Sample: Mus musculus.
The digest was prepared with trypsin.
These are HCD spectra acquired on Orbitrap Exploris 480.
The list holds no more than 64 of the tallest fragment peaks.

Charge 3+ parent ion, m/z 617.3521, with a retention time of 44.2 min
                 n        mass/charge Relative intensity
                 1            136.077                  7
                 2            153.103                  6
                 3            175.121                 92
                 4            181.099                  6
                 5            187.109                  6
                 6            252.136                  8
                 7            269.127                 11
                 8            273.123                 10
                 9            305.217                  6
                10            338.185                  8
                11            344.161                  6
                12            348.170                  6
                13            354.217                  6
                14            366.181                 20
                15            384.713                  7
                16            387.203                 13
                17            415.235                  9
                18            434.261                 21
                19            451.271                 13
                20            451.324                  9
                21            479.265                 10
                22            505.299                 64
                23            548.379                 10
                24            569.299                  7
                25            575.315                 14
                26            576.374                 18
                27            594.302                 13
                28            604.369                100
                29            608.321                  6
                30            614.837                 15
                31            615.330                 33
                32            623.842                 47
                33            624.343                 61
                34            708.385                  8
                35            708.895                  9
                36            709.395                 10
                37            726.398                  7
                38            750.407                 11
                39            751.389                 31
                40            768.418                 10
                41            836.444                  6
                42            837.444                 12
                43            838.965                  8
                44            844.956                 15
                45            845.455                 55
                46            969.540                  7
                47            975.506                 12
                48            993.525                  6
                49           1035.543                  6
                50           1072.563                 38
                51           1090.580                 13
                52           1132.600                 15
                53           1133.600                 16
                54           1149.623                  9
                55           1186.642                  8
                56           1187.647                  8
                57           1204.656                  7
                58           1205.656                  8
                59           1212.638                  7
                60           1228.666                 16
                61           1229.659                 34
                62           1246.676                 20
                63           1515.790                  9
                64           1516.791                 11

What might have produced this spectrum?
(+304.21)-EAVPPGNIPQRPDR 0.99

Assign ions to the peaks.
mz,ion
175.121,y1
252.136,int PPG
269.127,int PGN
273.123,y2-NH3
305.217,cleaved tag
366.181,int PPGN
384.713,y6(2+)
387.203,y3
434.261,b1
479.265,int PPGNI
505.299,b2
575.315,y10(2+)
576.374,a3
594.302,int PQRPD
604.369,b3
614.837,y11-H2O(2+)
615.330,y11-NH3(2+)
623.842,y11(2+)
624.343,y11(2+) iso1
708.895,y13(2+)
709.395,y13(2+) iso1
750.407,y6-H2O
751.389,y6-NH3
768.418,y6
969.540,b7
1035.543,y9-NH3
1132.600,y10-NH3
1133.600,y10-NH3 iso1
1149.623,y10
1228.666,y11-H2O
1229.659,y11-NH3
1246.676,y11

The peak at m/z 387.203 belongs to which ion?
m/z 387.203 is identified as y3, representing the last 3 residues (PDR), charge 1+.

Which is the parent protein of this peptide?
Leucine-rich repeat-containing protein 7 (Lrrc7, Q80TE7), residues 744 to 757.

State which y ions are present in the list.
y1, y3, y6, y10, y11 and y13.